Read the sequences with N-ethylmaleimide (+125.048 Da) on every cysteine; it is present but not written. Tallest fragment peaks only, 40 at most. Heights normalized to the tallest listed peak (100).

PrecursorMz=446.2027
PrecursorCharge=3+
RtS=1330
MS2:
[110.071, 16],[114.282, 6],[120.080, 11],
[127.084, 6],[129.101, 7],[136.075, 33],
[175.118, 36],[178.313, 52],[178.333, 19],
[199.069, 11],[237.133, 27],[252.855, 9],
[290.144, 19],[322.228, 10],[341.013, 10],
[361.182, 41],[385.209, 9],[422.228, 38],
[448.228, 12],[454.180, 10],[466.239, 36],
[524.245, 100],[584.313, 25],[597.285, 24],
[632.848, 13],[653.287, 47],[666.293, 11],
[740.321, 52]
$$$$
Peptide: VHTQMSEYADR (99%)
Modified residues: none | Elemental formula: C55H85N17O20S | Precursor error: -1.1 ppm | Explained intensity: 66% | Termini: one end was not made by the enzyme
Annotation:
524.245,y4
740.321,y6
653.287,y5
361.182,y3
175.118,y1
466.239,b4
136.075,immonium Y
237.133,b2
597.285,b5
290.144,y2
110.071,immonium H
448.228,b4-H2O
666.293,b6-H2O

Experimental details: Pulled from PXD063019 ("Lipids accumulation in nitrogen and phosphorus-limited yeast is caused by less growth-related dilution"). Species listed for the study: Yarrowia lipolytica and Rhodotorula toruloides. Sample details: strain: IFO0880; material: cells; method: label-free data-dependent acquisition, Orbitrap Fusion Lumos. Proteolysis was carried out with trypsin. The fragmentation method was HCD.